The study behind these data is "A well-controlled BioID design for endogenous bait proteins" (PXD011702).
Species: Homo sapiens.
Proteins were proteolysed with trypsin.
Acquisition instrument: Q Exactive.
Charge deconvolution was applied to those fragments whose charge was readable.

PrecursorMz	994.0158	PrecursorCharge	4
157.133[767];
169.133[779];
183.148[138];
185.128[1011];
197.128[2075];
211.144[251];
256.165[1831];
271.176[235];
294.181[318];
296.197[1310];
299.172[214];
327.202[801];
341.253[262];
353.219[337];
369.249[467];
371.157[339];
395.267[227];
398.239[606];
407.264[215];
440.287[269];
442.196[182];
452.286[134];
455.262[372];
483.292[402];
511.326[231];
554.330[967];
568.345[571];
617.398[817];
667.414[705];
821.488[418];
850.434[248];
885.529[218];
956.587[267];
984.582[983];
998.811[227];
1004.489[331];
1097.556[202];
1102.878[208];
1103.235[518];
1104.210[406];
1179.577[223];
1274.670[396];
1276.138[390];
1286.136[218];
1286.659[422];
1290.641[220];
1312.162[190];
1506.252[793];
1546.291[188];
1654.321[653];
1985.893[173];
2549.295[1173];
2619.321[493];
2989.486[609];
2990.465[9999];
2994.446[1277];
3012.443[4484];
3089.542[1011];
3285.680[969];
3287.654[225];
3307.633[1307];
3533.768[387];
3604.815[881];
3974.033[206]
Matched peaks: {"294.181": "y2 +FK", "407.264": "y3 +I", "617.398": "y5 +PI", "821.488": "y7 +GF", "850.434": "y14++", "2619.321": "y23", "1004.489": "y27+++", "1102.878": "y30+++ +PVV", "3533.768": "y33 +AGV", "3604.815": "y34 +A", "185.128": "b2 +AI", "256.165": "b3 +A", "369.249": "b4 +I", "440.287": "b5 +A", "511.326": "b6 +A", "568.345": "b7 +G", "667.414": "b8 +V", "2989.486": "b30", "2994.446": "y27-NH3", "157.133": "a2", "341.253": "a4", "296.197": "internal VPV", "299.172": "internal AAGV", "327.202": "internal AIAA", "353.219": "internal GVPV", "395.267": "internal VPVV"}
Putative peptide: AIAIAAGVPVVPGTDAPITSLHEAHEFSNTYGFPIIFK and a sodium ion in place of a proton (+21.982 Da), position not fixed by the fragments (40%)